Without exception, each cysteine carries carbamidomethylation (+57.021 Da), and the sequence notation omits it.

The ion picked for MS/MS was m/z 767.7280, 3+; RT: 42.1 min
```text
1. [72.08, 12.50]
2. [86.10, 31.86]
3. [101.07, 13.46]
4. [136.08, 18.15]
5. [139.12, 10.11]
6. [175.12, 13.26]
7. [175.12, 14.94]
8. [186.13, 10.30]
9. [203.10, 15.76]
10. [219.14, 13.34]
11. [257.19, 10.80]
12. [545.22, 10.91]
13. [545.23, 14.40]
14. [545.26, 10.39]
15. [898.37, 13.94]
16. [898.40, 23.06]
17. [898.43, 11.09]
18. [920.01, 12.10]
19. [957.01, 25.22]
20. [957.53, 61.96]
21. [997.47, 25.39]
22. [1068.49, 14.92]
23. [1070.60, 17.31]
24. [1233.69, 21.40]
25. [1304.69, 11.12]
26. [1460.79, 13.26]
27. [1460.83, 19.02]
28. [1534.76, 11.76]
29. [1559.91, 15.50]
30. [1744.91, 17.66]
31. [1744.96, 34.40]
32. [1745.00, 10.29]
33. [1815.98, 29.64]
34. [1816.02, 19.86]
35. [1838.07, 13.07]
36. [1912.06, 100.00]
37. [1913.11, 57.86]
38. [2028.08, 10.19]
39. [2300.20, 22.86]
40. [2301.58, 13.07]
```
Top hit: GSEDPAGQVAYLEQEIAVLRR (90%)
Precursor mass error: -6.0 ppm
Backbone bonds with an ion: 6 of 20
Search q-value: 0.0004
From protein: AAA ATPase forming ring-shaped complexes (arc, A0ABM9H1I6)
Residues: 17-37
Protein's organism: Streptomyces globisporus
Order taken from the database: G1-E3, D4-P5, G7-Q8, A10-R20
Peaks accounted for: {"y15": 1744.96, "immonium L/I": 86.10, "y16": 1816.02, "y12": 1460.83, "immonium Y": 136.08, "y13": 1559.91, "y1": 175.12, "immonium V": 72.08, "y18": 2028.08}

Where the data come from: The material is from Streptomyces globisporus. Streptomyces isolates from the rhizosphere of wild medicinal plants are screened for novel bioactive compounds, with shotgun proteomics used to support discovery and characterization. Isolates were grown in ISP-4 broth for three days and their intracellular proteins were profiled. Sample conditions: material: mycelium; setting: rhizosphere isolate of wild medicinal plants; medium: ISP-4 broth; time: 3 days growth; extract: intracellular proteins, tryptic digest. The digestion used trypsin. The instrument in this experiment was TripleTOF 5600.